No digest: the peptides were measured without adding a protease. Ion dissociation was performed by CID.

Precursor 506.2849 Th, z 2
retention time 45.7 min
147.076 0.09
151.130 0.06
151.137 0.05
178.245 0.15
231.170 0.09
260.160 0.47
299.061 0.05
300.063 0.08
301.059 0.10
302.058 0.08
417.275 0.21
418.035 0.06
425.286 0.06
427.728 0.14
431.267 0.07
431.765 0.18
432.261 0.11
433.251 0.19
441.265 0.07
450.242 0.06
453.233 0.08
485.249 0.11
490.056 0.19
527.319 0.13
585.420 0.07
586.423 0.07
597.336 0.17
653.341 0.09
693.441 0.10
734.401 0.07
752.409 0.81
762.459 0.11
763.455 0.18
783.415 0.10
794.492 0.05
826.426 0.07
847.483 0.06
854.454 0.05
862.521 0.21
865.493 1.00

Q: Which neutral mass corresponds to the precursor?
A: With 1.00728 as the proton mass, (m/z − 1.00728) × 2 = 1010.555 Da.

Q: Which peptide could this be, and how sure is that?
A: VHTFPAVLQ, probability 98%

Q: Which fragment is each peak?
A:
ion	m/z
y1	147.076
y2	260.160
b8^2+	433.251
b4	485.249
y5	527.319
b6	653.341
b7-H2O	734.401
b7	752.409
b8-H2O	847.483
b8	865.493

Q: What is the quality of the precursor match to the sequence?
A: The theoretical m/z is 506.2847, which gives an error of +0.3 ppm.

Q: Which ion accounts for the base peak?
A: That peak, m/z 865.493, is b8: the first 8 residues (VHTFPAVL), charge 1+.

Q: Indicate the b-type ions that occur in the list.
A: b4, b6, b7 and b8.